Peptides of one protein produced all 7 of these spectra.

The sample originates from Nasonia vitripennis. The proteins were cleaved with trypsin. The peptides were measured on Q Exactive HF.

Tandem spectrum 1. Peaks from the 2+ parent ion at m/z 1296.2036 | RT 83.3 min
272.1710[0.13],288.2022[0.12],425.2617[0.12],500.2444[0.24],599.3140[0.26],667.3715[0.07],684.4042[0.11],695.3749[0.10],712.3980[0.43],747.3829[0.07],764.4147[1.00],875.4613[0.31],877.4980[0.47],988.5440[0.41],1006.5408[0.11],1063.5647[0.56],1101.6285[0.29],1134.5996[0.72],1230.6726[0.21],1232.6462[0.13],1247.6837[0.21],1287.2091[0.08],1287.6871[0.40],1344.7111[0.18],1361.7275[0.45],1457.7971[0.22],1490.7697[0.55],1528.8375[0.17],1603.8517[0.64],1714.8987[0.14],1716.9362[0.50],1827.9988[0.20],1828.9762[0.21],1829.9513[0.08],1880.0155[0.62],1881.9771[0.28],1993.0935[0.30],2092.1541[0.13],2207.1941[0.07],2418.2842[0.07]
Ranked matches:
1. KQQDVIYLLENIAGELPNQHLR: 0.99
Interpreted peaks: y2 288.2022 | y3 425.2617 | y6 764.4147 | y7 877.4980 | y8 1006.5408 | y9 1063.5647 | y10 1134.5996 | y11 1247.6837 | y12 1361.7275 | y13 1490.7697 | y14 1603.8517 | y15 1716.9362 | y16 1880.0155 | y17 1993.0935 | y18 2092.1541 | y19 2207.1941 | b4 500.2444 | b5 599.3140 | b6 712.3980 | b7 875.4613 | b8 988.5440 | b9 1101.6285 | b10 1230.6726 | b11 1344.7111 | b12 1457.7971 | b13 1528.8375 | b15 1714.8987 | b16 1827.9988 | y6-NH3 747.3829 | b6-NH3 695.3749 | a6 684.4042 | precursor-NH3²⁺ 1287.6871

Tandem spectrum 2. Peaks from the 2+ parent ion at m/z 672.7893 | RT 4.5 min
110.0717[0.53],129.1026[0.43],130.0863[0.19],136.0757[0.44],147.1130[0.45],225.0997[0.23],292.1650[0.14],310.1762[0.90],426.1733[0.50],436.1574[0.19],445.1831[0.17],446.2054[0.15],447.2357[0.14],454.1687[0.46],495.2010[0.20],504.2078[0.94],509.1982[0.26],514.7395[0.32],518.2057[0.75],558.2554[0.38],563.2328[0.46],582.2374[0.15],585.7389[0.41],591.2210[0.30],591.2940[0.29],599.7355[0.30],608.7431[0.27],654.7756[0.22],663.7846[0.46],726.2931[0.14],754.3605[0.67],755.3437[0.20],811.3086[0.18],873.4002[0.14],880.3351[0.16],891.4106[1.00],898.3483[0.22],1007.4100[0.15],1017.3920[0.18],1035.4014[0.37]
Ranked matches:
1. GGDSHHYGSHYK: 0.99
Interpreted peaks: y1 147.1130 | y2 310.1762 | y3 447.2357 | y5 591.2940 | y6 754.3605 | y7 891.4106 | y7²⁺ 446.2054 | y8²⁺ 514.7395 | y9²⁺ 558.2554 | b5 454.1687 | b6 591.2210 | b8 811.3086 | b9 898.3483 | b10 1035.4014 | b10²⁺ 518.2057 | b11²⁺ 599.7355 | y1-H2O 129.1026 | y1-NH3 130.0863 | y2-H2O 292.1650 | y7-H2O 873.4002 | b5-H2O 436.1574 | b9-H2O 880.3351 | b10-H2O 1017.3920 | b10-H2O²⁺ 509.1982 | a5 426.1733 | a6 563.2328 | a10 1007.4100 | precursor-H2O²⁺ 663.7846 | int. SH 225.0997 | int. HYGS 445.1831 | imm(H) 110.0717 | imm(Y) 136.0757

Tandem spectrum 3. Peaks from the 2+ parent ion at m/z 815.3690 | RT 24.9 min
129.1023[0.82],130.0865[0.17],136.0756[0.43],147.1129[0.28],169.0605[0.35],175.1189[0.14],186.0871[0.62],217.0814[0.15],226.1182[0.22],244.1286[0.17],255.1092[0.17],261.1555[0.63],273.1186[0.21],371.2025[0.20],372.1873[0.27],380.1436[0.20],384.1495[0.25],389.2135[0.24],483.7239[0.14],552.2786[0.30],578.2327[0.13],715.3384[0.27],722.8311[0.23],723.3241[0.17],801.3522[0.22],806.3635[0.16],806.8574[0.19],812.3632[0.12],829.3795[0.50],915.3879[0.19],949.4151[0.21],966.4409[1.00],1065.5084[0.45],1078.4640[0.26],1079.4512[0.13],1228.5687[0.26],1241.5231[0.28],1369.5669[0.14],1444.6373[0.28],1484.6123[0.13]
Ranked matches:
1. GQSEYVHNYYQNK: 0.99
Interpreted peaks: y1 147.1129 | y2 261.1555 | y3 389.2135 | y4 552.2786 | y5 715.3384 | y6 829.3795 | y7 966.4409 | y7²⁺ 483.7239 | y8 1065.5084 | y9 1228.5687 | y11 1444.6373 | y11²⁺ 722.8311 | b2 186.0871 | b3 273.1186 | b7 801.3522 | b8 915.3879 | b9 1078.4640 | b10 1241.5231 | b11 1369.5669 | y1-H2O 129.1023 | y1-NH3 130.0865 | y2-NH3 244.1286 | y3-H2O 371.2025 | y3-NH3 372.1873 | y6-NH3 812.3632 | y7-NH3 949.4151 | b2-NH3 169.0605 | b3-H2O 255.1092 | b4-H2O 384.1495 | precursor-H2O²⁺ 806.3635 | precursor-NH3²⁺ 806.8574 | int. SE 217.0814 | int. SEY 380.1436 | int. HNYY 578.2327 | imm(Y) 136.0756

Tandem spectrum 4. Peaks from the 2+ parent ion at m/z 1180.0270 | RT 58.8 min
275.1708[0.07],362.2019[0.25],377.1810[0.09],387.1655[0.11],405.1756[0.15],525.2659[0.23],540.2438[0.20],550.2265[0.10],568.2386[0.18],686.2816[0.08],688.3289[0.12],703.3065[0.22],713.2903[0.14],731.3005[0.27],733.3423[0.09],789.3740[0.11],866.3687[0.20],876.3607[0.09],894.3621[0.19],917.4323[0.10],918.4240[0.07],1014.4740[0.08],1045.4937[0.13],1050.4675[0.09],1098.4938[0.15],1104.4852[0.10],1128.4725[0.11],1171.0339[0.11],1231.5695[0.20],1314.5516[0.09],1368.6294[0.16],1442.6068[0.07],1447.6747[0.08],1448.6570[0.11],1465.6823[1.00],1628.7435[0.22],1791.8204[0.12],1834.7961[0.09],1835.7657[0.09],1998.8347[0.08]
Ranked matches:
1. YPGSYYYPHWQQTYYSQK: 0.99
Interpreted peaks: y2 275.1708 | y3 362.2019 | y4 525.2659 | y5 688.3289 | y6 789.3740 | y7 917.4323 | y8 1045.4937 | y9 1231.5695 | y10 1368.6294 | y11 1465.6823 | y11²⁺ 733.3423 | y12 1628.7435 | y13 1791.8204 | y17²⁺ 1098.4938 | b4 405.1756 | b5 568.2386 | b6 731.3005 | b7 894.3621 | b9 1128.4725 | b10 1314.5516 | b11 1442.6068 | b14 1834.7961 | y11-H2O 1447.6747 | y11-NH3 1448.6570 | b4-H2O 387.1655 | b5-H2O 550.2265 | b6-H2O 713.2903 | b7-H2O 876.3607 | a4 377.1810 | a5 540.2438 | a6 703.3065 | a7 866.3687

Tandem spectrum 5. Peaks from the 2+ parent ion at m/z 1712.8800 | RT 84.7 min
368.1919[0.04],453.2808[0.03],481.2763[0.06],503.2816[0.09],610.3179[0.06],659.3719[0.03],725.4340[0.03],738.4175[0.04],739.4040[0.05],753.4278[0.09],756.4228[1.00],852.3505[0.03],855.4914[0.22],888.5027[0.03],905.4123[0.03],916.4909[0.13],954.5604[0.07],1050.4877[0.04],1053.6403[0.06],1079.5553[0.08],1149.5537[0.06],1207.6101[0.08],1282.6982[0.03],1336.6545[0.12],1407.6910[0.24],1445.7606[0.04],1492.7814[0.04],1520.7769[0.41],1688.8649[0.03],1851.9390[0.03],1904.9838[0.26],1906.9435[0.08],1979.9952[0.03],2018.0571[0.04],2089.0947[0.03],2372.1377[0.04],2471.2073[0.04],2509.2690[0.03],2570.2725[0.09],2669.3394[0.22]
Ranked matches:
1. IIELFHYYQEALPAYQYNDVVVPGVNIEK: 0.99
Interpreted peaks: y4 503.2816 | y6 659.3719 | y7 756.4228 | y8 855.4914 | y9 954.5604 | y12 1282.6982 | y13 1445.7606 | y17 1904.9838 | y18 2018.0571 | y19 2089.0947 | y22 2509.2690 | b6 753.4278 | b7 916.4909 | b8 1079.5553 | b9 1207.6101 | b10 1336.6545 | b11 1407.6910 | b12 1520.7769 | b14 1688.8649 | b15 1851.9390 | b16 1979.9952 | b19 2372.1377 | b20 2471.2073 | b21 2570.2725 | b22 2669.3394 | y7-H2O 738.4175 | y7-NH3 739.4040 | a6 725.4340 | a7 888.5027 | a12 1492.7814 | int. PGVN 368.1919 | int. PGVNI 481.2763 | int. PGVNIE 610.3179

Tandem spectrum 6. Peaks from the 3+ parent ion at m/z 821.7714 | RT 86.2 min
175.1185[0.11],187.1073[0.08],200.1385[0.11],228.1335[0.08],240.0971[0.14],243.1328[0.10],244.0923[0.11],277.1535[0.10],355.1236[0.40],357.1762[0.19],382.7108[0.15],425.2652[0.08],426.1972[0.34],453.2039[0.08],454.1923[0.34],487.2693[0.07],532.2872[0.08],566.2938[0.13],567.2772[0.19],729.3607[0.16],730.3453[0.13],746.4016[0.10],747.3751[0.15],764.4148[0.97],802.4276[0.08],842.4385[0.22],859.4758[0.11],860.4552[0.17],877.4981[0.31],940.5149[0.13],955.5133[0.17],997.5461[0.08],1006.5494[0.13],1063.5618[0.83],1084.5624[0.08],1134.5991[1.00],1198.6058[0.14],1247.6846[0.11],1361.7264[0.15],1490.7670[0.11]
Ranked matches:
1. QQDVIYLLENIAGELPNQHLR: 0.99
Interpreted peaks: y1 175.1185 | y3 425.2652 | y6 764.4148 | y6²⁺ 382.7108 | y7 877.4981 | y8 1006.5494 | y9 1063.5618 | y9²⁺ 532.2872 | y10 1134.5991 | y11 1247.6846 | y12 1361.7264 | y13 1490.7670 | y14²⁺ 802.4276 | b7 860.4552 | b2-NH3 240.0971 | b3-NH3 355.1236 | b4-H2O 453.2039 | b4-NH3 454.1923 | b5-H2O 566.2938 | b5-NH3 567.2772 | b6-H2O 729.3607 | b6-NH3 730.3453 | b7-H2O 842.4385 | b9-H2O 1084.5624 | b10-H2O 1198.6058 | int. NI-CO 200.1385 | int. NI 228.1335 | int. LE 243.1328 | int. QD 244.0923 | int. IY 277.1535 | int. LEN 357.1762

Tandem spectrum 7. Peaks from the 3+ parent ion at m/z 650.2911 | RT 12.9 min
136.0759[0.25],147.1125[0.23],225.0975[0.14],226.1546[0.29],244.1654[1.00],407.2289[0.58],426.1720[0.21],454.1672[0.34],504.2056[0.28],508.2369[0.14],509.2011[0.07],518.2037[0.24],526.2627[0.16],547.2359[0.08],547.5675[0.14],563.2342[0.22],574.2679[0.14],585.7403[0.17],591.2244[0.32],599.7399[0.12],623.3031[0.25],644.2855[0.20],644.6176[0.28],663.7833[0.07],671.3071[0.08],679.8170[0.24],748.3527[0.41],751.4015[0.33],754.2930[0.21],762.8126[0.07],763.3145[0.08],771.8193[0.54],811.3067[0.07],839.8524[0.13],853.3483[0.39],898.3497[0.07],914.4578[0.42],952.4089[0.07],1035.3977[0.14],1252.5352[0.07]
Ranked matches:
1. GGDSHHYGSHYKTDYPK: 0.99
Interpreted peaks: y1 147.1125 | y2 244.1654 | y3 407.2289 | y5 623.3031 | y6 751.4015 | y7 914.4578 | y8²⁺ 526.2627 | y11²⁺ 679.8170 | y12²⁺ 748.3527 | b5 454.1672 | b6 591.2244 | b7 754.2930 | b8 811.3067 | b9 898.3497 | b10 1035.3977 | b10²⁺ 518.2037 | b11²⁺ 599.7399 | b12²⁺ 663.7833 | b14²⁺ 771.8193 | b15²⁺ 853.3483 | y2-H2O 226.1546 | y11-NH3²⁺ 671.3071 | b10-H2O²⁺ 509.2011 | b14-H2O²⁺ 762.8126 | b14-NH3²⁺ 763.3145 | a5 426.1720 | a6 563.2342 | precursor-H2O³⁺ 644.2855 | precursor-NH3³⁺ 644.6176 | int. SH 225.0975 | int. YKTD 508.2369 | imm(Y) 136.0759

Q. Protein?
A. Uncharacterized protein (A0A7M7G0T6).

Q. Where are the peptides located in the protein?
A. KQQDVIYLLENIAGELPNQHLR (38-59), QQDVIYLLENIAGELPNQHLR (39-59), IIELFHYYQEALPAYQYNDVVVPGVNIEK (435-463), YPGSYYYPHWQQTYYSQK (715-732), GGDSHHYGSHYK (733-744), GGDSHHYGSHYKTDYPK (733-749), GQSEYVHNYYQNK (813-825).

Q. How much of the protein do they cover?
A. Of 877 residues, they cover 99 (11%).